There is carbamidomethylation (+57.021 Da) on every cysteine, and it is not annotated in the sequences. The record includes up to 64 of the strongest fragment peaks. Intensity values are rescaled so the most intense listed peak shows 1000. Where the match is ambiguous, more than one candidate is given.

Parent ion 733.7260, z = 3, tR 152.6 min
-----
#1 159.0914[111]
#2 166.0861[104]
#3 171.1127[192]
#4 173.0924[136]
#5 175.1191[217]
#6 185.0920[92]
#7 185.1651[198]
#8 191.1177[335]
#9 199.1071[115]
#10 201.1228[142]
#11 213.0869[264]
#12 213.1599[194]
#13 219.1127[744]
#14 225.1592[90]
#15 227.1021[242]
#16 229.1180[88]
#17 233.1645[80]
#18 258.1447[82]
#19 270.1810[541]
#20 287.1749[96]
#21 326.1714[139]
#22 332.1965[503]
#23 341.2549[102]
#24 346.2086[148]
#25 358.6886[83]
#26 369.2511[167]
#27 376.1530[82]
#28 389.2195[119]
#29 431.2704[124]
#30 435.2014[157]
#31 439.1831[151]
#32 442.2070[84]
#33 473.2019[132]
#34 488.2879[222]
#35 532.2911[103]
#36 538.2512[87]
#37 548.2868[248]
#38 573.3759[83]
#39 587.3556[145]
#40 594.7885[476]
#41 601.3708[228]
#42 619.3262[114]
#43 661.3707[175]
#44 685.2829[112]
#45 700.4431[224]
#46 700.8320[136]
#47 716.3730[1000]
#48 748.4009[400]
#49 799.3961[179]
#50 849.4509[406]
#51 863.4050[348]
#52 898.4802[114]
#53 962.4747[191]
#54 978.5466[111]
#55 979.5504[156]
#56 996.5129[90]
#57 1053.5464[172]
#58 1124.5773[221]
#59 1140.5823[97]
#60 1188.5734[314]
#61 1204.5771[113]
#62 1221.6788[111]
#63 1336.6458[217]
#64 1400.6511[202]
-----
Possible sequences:
1. AFLVGIVVPDPEVM(ox)PSWAQK - confident, 99%
Monoisotopic mass: 2198.1446 Da
Precursor mass error: +5.3 ppm
Intensity explained: 72%
Cleavages seen: 14 of 19
From protein: Long-chain-fatty-acid--CoA ligase 6 (Acsl6, Q91WC3)
Protein positions: 595-614
Protein's organism: Mus musculus
Neutral mass: 2198.156 Da
Order not shown by the fragments: A1-F2, P9-D10, P11-E12, A18-K20
Labelled peaks:
| m/z | ion |
|---|---|
| 159.09 | immonium W |
| 171.11 | internal-GI |
| 185.09 | internal-PS |
| 185.17 | internal-LV-CO |
| 191.12 | a2+ |
| 199.11 | internal-PE-CO |
| 201.12 | internal-EV-CO |
| 213.09 | internal-PD |
| 213.16 | internal-LV |
| 219.11 | b2+ |
| 227.10 | internal-PE |
| 229.12 | internal-EV |
| 258.14 | y2-NH3+ |
| 270.18 | internal-LVG |
| 326.17 | internal-PEV |
| 332.20 | b3+ |
| 346.21 | y3+ |
| 358.69 | y6++ |
| 369.25 | internal-VGIV |
| 376.15 | internal-EVM(ox) |
| 431.27 | b4+ |
| 439.18 | internal-PDPE |
| 442.21 | internal-PSWA |
| 488.29 | b5+ |
| 532.29 | y4+ |
| 538.25 | internal-PDPEV |
| 573.38 | a6+ |
| 594.79 | y10++ |
| 601.37 | b6+ |
| 619.33 | y5+ |
| 685.28 | internal-PDPEVM(ox) |
| 700.44 | b7+ |
| 700.83 | y12++ |
| 716.37 | y6+ |
| 863.41 | y7+ |
| 898.48 | y8-CH4SO+ |
| 962.47 | y8+ |
| 1124.58 | y10-CH4SO+ |
| 1188.57 | y10+ |
| 1336.65 | y12-CH4SO+ |
| 1400.65 | y12+ |

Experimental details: Organism of origin: Mus musculus. Conditions of this sample: material: whole brain; genotype: wild type (Grb2 fl/fl control). Protease used: trypsin. Acquisition details: instrument Q Exactive Plus, fragmentation HCD.